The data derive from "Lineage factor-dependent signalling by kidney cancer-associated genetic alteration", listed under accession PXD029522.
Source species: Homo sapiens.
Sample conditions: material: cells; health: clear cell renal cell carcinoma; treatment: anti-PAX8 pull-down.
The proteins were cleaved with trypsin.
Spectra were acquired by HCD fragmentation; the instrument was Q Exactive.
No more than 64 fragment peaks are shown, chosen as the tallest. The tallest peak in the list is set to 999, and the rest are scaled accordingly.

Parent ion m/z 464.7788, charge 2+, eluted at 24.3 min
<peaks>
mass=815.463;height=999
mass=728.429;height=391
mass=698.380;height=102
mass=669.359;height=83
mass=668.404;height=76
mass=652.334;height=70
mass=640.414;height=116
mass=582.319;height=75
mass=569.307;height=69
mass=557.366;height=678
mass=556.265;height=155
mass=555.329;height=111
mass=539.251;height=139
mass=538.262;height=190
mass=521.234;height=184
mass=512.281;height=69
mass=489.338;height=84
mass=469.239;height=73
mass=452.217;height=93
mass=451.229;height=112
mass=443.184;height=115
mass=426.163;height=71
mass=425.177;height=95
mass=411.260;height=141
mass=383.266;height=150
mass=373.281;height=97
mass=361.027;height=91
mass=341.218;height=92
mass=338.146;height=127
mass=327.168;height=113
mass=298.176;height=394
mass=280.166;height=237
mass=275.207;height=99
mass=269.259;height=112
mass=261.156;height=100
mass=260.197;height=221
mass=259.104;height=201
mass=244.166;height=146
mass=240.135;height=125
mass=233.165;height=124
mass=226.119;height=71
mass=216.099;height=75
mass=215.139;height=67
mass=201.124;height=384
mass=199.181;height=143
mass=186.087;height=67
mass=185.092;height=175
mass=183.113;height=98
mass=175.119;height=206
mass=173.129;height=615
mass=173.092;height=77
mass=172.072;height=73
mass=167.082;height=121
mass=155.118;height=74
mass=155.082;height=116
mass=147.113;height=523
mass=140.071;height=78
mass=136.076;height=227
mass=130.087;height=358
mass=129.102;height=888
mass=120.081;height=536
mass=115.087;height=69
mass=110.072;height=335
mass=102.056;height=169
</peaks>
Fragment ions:
mz,ion
815.463,y8
129.102,y1-H2O
557.366,y5
173.129,a2
147.113,y1
298.176,int PSL
728.429,y7
201.124,b2
130.087,y1-NH3
280.166,int PSL-H2O
260.197,y2
259.104,int SGN
538.262,b6-H2O
185.092,int PS
411.260,int PSLI
539.251,b6-NH3
240.135,b3-H2O
167.082,int PS-H2O
451.229,b5-H2O
183.113,b2-H2O
373.281,y3
452.217,b5-NH3
669.359,b7
172.072,int GN
469.239,b5
652.334,b7-NH3
ID: ISGNPSLIK - 0.99
PTMs: none
Elemental formula: C41H73N11O13
Error: +4.4 ppm
Intensity explained: 61%
Protein: Forkhead box protein P1 (FOXP1, Q9H334)
Protein's organism: Homo sapiens
Precursor neutral mass: 927.543 Da
Residues the ladder does not order: G3-N4